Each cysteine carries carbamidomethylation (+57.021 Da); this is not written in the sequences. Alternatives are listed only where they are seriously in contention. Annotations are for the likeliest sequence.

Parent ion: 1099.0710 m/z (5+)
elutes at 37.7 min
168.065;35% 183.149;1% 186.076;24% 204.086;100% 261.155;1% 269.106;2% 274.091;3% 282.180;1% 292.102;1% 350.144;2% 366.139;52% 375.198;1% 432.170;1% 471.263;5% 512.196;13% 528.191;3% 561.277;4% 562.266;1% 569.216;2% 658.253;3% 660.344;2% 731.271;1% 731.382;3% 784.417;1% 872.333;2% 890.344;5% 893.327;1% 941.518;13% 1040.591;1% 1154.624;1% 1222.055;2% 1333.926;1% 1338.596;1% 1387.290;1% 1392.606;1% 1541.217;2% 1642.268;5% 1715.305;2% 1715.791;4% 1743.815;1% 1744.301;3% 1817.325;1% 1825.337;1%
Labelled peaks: -
Potential peptides: unknown
Neutral mass: 5490.319 Da

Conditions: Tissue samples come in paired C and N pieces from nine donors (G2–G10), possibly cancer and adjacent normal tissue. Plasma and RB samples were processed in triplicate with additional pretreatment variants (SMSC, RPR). Digestion enzyme: trypsin. Fragmentation technique: HCD.